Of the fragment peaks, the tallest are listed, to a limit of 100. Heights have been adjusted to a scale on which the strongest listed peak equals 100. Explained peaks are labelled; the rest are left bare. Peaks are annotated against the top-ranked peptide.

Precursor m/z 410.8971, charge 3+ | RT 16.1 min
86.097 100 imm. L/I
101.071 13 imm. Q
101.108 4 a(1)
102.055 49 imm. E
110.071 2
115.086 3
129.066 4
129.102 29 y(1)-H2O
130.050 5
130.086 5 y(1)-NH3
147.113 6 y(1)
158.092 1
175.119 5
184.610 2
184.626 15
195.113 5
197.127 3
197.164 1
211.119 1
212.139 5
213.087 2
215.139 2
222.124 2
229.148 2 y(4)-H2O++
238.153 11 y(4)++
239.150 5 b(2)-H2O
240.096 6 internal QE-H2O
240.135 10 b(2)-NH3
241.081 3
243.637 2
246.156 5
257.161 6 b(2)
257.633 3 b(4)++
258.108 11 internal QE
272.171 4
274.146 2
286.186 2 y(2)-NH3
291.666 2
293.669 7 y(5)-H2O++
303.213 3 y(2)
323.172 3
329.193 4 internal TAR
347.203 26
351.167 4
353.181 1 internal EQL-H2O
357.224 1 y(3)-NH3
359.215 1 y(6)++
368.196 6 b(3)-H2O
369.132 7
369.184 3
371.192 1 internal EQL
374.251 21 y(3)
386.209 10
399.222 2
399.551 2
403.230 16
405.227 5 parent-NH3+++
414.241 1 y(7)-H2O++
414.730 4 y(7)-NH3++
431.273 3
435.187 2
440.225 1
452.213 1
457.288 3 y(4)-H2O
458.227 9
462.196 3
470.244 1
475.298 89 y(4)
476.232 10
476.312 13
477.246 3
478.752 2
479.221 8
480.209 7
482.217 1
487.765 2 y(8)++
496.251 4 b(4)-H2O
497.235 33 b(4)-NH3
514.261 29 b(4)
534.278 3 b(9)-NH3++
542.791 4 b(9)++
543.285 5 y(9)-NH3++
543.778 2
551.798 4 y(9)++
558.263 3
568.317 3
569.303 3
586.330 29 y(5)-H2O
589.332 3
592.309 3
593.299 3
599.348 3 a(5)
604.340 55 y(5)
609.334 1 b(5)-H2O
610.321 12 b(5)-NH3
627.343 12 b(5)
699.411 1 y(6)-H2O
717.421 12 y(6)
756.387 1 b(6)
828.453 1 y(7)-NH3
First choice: KQEQLETARK - 0.99
PTMs: none | Calculated mass: 1229.6728 Da | From protein: Glycerol-3-phosphate dehydrogenase, mitochondrial (GPD2, P43304) | Location: 588-597 | Neutral mass: 1229.669 Da | Stretches of unproven order: E3-Q4

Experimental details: The analysed material came from Homo sapiens. Conditions of this sample: material: high-grade serous ovarian tumour tissue; clinical group: high-grade serous ovarian cancer. Digested with trypsin. Precursors were fragmented using HCD.